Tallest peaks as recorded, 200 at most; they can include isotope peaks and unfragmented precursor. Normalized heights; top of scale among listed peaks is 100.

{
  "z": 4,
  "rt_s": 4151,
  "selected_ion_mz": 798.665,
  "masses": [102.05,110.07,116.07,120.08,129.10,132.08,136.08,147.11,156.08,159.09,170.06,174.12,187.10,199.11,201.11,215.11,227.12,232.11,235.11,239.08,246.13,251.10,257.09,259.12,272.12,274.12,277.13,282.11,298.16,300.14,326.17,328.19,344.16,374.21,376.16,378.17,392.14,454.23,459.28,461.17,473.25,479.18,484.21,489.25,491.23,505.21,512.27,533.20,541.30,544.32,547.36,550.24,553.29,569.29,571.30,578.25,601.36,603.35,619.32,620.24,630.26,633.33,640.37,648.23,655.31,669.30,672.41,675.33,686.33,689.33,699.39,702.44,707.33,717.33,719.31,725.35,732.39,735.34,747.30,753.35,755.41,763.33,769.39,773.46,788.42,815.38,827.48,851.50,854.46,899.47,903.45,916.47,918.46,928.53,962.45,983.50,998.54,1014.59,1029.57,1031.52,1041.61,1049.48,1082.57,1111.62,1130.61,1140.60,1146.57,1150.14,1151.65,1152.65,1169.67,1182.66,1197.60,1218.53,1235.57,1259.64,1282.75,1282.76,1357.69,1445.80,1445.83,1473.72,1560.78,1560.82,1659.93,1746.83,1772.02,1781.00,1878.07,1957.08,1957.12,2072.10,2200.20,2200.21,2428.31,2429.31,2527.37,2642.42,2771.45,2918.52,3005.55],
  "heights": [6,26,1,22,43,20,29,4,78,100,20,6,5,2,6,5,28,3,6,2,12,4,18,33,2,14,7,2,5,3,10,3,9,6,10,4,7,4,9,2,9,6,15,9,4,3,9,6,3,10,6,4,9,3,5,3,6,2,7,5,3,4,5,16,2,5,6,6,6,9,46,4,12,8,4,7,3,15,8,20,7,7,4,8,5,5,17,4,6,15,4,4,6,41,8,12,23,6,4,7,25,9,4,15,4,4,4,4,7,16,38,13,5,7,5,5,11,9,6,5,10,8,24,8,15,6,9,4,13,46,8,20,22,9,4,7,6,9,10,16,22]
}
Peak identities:
| m/z | ion |
|---|---|
| 102.05 | E immonium |
| 110.07 | H immonium |
| 120.08 | F immonium |
| 136.08 | Y immonium |
| 156.08 | y1 |
| 159.09 | W immonium |
| 227.12 | y2 |
| 246.13 | a2 |
| 274.12 | b2 |
| 328.19 | int(VEV) |
| 374.21 | int(PIY) |
| 378.17 | int(VDY) |
| 479.18 | int(SFED) |
| 489.25 | y4 |
| 512.27 | int(PSLVD) |
| 544.32 | int(PIYVA) |
| 675.33 | int(PSLVDY) |
| 699.39 | y6 |
| 827.48 | y7 |
| 928.53 | y8 |
| 1041.61 | y9 |
| 1150.14 | y20(2+) |
| 1151.65 | y10-18 |
| 1152.65 | y10-17 |
| 1169.67 | y10 |
| 1218.53 | b10-17 |
| 1235.57 | b10 |
| 1282.75 | y11 |
| 1445.80 | y12 |
| 1659.93 | y14 |
| 1746.83 | b15 |
| 1957.08 | y17 |
| 2072.10 | y18 |
| 2200.20 | y19 |
| 2428.31 | y21 |
| 2429.31 | y21 isotope |
| 2527.37 | y22 |
| 2642.42 | y23 |
| 2771.45 | y24 |
| 2918.52 | y25 |
| 3005.55 | y26 |
Candidate: WSFEDVEVKDPSLVDYIQITKPIYVAH (99%)
Matched intensity: 50%
Backbone bonds with an ion: 21 of 26
Residues the ladder does not order: P11-L13, V14-D15, P22-I23, Y24-V25

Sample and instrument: The peptides result from digestion with trypsin.